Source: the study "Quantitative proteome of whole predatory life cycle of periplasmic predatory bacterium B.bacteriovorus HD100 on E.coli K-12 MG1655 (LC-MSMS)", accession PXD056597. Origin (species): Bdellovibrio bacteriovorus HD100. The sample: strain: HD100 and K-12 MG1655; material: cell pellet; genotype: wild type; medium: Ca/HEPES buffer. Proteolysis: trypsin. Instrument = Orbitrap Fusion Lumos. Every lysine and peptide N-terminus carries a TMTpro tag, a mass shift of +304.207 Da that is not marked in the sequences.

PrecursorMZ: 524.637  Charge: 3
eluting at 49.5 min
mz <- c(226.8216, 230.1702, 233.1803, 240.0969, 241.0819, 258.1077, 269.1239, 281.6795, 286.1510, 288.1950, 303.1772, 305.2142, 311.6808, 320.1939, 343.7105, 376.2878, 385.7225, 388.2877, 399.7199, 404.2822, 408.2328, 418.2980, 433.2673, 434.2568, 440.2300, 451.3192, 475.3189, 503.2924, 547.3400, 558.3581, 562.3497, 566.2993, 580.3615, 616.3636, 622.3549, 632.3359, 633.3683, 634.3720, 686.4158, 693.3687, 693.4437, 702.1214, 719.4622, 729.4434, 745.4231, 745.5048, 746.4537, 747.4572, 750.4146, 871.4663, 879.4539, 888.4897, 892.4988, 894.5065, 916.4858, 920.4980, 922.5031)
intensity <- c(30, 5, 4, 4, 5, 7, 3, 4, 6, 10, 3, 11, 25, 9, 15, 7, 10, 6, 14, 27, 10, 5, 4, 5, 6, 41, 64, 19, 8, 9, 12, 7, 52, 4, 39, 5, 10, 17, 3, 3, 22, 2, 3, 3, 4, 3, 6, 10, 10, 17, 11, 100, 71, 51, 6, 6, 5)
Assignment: VAM(+15.99)QEIEK
How sure: near certain
Monoisotopic mass: 1570.8886 Da
Intensity explained: 36%
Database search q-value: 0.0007
Protein's organism: Bdellovibrio bacteriovorus
Precursor neutral mass: 1570.889 Da
Marked peaks: 281.6795 y2-H2O++; 305.2142 whole tag; 376.2878 a1; 404.2822 b1; 451.3192 y1; 475.3189 b2; 558.3581 b3-CH4SO; 562.3497 y2-H2O; 580.3615 y2; 622.3549 b3; 686.4158 b4-CH4SO; 693.4437 y3; 750.4146 b4; 879.4539 b5